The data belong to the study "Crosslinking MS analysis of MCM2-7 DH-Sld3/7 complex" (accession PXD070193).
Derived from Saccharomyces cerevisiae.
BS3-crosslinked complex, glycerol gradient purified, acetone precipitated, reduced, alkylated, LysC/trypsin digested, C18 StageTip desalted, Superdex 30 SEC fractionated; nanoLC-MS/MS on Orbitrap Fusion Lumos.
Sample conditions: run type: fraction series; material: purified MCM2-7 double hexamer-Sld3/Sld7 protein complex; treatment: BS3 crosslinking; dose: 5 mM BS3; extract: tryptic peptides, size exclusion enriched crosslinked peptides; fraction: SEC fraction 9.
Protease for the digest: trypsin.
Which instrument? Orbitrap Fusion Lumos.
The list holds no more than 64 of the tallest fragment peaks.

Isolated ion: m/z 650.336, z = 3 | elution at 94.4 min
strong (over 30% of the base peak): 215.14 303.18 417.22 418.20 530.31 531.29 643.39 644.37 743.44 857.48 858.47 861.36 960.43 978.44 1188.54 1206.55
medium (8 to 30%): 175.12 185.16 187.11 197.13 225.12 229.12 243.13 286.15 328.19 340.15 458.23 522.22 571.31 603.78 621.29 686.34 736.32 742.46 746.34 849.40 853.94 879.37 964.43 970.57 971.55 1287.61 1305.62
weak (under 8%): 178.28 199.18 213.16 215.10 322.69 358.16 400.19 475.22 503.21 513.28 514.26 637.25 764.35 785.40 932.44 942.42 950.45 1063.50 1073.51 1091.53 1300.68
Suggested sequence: EIDYKDDVLDVILN[Deamidated]QR
Conf.: 0.95
PTMs: deamidation on N14 | Chemical formula: C85H137N21O31 | Calculated mass: 1947.9789 Da | Bonds covered: 13 of 15 | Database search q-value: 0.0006 | From protein: DNA replication licensing factor MCM7 (MCM7, P38132) | Protein positions: 131-146 | Organism: Saccharomyces cerevisiae | Measured neutral mass: 1947.986 Da | Order not shown by the fragments: E1-I2, Y4-K5
Assignments:
175.12: y1
303.18: y2
418.20: y3
531.29: y4
644.37: y5
322.69: y5++
743.44: y6
858.47: y7
971.55: y8
1300.68: y11
853.94: y14++
243.13: b2
358.16: b3
764.35: b6
879.37: b7
978.44: b8
1091.53: b9
1206.55: b10
603.78: b10++
1305.62: b11
286.15: y2-NH3
400.19: y3-H2O
513.28: y4-H2O
514.26: y4-NH3
225.12: b2-H2O
340.15: b3-H2O
503.21: b4-H2O
746.34: b6-H2O
861.36: b7-H2O
960.43: b8-H2O
1073.51: b9-H2O
1188.54: b10-H2O
1287.61: b11-H2O
215.14: a2
950.45: a8
185.16: int. VL-CO
187.11: int. DV-CO
213.16: int. VL
215.10: int. DV
229.12: int. ID
328.19: int. DVL
458.23: int. KDDV
522.22: int. DYKD